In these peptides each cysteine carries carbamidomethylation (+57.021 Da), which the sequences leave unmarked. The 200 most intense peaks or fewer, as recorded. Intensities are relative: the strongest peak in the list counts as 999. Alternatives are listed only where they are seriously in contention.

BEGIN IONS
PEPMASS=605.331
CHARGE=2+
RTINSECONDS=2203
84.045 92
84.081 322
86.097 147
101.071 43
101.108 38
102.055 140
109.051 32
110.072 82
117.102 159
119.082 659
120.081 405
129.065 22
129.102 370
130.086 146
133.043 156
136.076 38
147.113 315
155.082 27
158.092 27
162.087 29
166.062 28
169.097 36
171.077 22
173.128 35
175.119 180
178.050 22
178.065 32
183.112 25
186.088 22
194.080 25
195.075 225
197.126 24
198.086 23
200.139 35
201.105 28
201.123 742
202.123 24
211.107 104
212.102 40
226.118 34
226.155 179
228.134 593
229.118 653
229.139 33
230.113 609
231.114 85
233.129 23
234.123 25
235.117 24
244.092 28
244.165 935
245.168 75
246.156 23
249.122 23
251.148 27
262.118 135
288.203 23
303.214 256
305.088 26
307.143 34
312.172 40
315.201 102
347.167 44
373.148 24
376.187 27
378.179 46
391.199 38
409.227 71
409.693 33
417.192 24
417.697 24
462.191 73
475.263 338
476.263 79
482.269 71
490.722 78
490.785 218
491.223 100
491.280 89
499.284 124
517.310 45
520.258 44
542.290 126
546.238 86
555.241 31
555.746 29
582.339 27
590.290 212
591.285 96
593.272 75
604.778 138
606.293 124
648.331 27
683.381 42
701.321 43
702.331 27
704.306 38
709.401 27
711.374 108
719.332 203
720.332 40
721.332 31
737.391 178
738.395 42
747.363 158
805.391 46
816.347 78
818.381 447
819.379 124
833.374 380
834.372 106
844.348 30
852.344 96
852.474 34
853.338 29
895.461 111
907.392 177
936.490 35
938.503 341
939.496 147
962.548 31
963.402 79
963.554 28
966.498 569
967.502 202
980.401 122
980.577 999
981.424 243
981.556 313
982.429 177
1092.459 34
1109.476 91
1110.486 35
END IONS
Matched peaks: 147.11: y1 +K, 244.17: y2 +P, 315.20: y3 +A, 499.28: y5 +PS, 230.11: b2 +TQ, 582.34: b5 +PVR, 711.37: b6 +E, 895.46: b8 +PS, 966.50: b9 +A, 129.10: y1-H2O, 130.09: y1-NH3, 226.16: y2-H2O, 962.55: y9-H2O, 212.10: b2-H2O, 683.38: a6, 938.50: a9, 482.27: int. PVRE, 84.05: imm E-H2O, 84.08: imm K-NH3, 101.07: imm Q, 101.11: imm K, 102.06: imm E, 231.11: b2 13C, 245.17: y2 13C, 963.55: y9-H2O 13C, 967.50: b9 13C
Peptide candidates:
  TQPVREPSAPK | 99%
Chemical formula: C52H88N16O17; Cleavages seen: 6 of 10; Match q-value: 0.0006; Protein: Neural cell adhesion molecule 1 (Ncam1, P13595); Observed mass: 1208.647 Da
Likely also present: VQYPQSQACK, charge 2, m/z 604.79; its peaks: 228.13: b2, 307.14: y2, 378.18: y3, 391.20: b3, 593.27: y5, 721.33: y6, 818.38: y7

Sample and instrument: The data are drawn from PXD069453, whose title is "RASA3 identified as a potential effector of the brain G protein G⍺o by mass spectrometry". organism=Mus musculus. Sample conditions: material: whole brain lysate immunoprecipitate; treatment: anti-Gαo IP, GDP; dose: 100 µM nucleotide; extract: gel plug in-gel tryptic digest. Protease used: trypsin. Recorded on Q Exactive Plus.